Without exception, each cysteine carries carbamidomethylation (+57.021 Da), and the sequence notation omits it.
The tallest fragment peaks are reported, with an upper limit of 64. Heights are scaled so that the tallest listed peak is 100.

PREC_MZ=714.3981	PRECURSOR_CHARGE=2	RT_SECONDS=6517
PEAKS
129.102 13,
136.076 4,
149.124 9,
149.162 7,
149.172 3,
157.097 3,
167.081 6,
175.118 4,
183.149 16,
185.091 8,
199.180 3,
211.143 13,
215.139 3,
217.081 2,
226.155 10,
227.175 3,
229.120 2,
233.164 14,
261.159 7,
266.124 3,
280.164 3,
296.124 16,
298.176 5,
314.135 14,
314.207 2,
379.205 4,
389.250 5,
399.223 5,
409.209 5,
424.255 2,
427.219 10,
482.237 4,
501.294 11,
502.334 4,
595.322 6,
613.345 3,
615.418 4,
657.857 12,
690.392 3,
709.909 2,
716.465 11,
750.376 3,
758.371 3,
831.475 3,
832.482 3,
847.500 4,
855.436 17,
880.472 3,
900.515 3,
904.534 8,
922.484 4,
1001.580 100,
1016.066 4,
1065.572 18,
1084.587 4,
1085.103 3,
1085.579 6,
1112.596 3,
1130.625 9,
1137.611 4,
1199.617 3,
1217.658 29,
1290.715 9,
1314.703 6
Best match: LPSEPGMTLLTIR 0.99
Elemental formula: C63H110N16O19S; Cleavages seen: 11 of 12
Annotated peaks:
175.118: y1
389.250: y3
502.334: y4
615.418: y5
716.465: y6
847.500: y7
424.255: y7^2+
904.534: y8
1001.580: y9
501.294: y9^2+
1130.625: y10
1217.658: y11
1314.703: y12
657.857: y12^2+
211.143: b2
298.176: b3
427.219: b4
280.164: b3-H2O
409.209: b4-H2O
183.149: a2
399.223: a4
157.097: int. PS-CO
167.081: int. PS-H2O
185.091: int. PS
199.180: int. LL-CO
215.139: int. TL
217.081: int. SE
227.175: int. LL
296.124: int. PSE-H2O
314.135: int. PSE

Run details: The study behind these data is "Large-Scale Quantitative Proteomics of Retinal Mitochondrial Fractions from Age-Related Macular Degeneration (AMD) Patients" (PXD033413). The sample analysed here came from Homo sapiens. Conditions of this sample: material: retinal pigment epithelium, organelle-enriched fraction; clinical group: early AMD (Minnesota Grading System stage 2). Digestion: trypsin. The instrument in this experiment was Orbitrap Fusion Lumos.